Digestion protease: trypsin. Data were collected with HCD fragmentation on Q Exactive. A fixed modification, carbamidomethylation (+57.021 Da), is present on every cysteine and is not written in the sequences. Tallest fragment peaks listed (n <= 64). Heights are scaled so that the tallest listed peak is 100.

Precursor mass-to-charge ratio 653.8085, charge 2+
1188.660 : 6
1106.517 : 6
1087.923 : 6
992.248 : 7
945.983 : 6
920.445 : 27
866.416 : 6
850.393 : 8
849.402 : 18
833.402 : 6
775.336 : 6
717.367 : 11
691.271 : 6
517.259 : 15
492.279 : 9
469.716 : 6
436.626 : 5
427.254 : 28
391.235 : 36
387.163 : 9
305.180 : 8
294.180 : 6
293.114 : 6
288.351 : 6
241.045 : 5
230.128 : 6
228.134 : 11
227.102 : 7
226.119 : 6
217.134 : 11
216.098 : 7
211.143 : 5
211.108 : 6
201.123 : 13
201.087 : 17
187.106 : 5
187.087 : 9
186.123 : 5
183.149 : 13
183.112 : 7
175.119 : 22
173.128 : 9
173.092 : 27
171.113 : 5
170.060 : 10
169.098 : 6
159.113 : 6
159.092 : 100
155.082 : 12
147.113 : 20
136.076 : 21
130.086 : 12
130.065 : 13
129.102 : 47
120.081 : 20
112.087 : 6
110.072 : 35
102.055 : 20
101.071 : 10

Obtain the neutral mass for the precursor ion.
1305.602 Da, i.e. (m/z − 1.00728) × 2.

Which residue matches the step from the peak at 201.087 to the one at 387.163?
Between the peaks lies a gap of 186.076, matching tryptophan (W), for which the residue mass is 186.079.

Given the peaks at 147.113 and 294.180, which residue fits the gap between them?
Observed 147.067, residue mass 147.068, matched to phenylalanine (F).

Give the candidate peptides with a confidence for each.
1. AEWADQNTPFK | secure

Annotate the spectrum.
147.113 [y1]; 294.180 [y2]; 391.235 [y3]; 492.279 [y4]; 849.402 [y7]; 920.445 [y8]; 1106.517 [y9]; 201.087 [b2]; 387.163 [b3]; 129.102 [y1-H2O]; 130.086 [y1-NH3]; 173.092 [a2]; 216.098 [internal NT]; 101.071 [immonium Q]; 102.055 [immonium E]; 120.081 [immonium F]; 159.092 [immonium W]

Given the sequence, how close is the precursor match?
Theory gives m/z 653.8068; the error is then +2.7 ppm.

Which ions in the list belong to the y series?
y1, y2, y3, y4, y7, y8 and y9.

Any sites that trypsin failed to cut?
No missed sites.

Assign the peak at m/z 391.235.
m/z 391.235 is y3: the last 3 residues (PFK), charge 1+.